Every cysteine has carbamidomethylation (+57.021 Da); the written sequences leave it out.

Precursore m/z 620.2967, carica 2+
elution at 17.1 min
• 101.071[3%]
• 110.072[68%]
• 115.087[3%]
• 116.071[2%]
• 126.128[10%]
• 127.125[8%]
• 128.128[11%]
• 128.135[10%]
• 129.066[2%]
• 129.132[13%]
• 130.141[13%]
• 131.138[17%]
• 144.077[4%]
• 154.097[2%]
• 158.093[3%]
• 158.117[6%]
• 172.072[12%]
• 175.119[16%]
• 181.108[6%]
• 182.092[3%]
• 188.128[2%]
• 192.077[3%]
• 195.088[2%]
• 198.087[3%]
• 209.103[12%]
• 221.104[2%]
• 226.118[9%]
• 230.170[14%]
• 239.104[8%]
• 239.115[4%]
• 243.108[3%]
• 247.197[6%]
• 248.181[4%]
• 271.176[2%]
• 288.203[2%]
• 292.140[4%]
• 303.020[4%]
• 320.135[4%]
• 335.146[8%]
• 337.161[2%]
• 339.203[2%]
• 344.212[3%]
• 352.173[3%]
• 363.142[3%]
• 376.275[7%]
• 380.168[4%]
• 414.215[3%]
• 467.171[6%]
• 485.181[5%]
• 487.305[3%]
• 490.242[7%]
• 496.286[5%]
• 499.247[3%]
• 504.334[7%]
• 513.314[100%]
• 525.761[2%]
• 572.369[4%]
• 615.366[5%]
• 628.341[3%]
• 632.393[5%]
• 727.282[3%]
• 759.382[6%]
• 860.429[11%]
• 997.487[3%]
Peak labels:
ion	m/z
Imm-Q	101.071
Imm-H	110.072
a1	144.077
y1-NH3	158.093
b1	172.072
y1	175.119
AH-CO internal	181.108
AH internal	209.103
HT-H2O internal	221.104
PQ internal	226.118
HT internal	239.115
b2	243.108
y2-NH3	271.176
y2	288.203
PQL internal	339.203
a3	352.173
b3-NH3	363.142
b3	380.168
HTMD internal	485.181
y8-H2O^2	490.242
y4-NH3	496.286
y8^2	499.247
y4	513.314
y9-H2O^2	525.761
y5	628.341
b6	727.282
y6	759.382
y7	860.429
y8	997.487
Best hit: [+43.0058]-QAHTMDPQLR
Probability correct: 0.99
Explained intensity: 60%
Bonds covered: 8 of 9
Protein's organism: Homo sapiens
Measured neutral mass: 1238.579 Da

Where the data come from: The sample is from Homo sapiens. Sample conditions: strain: U1810; material: lung cancer cell line cells; time: 32 h after transfection; method: TMT-10plex, HiRIEF, Q Exactive. Protein cleavage by trypsin. Fragmentation mode: HCD.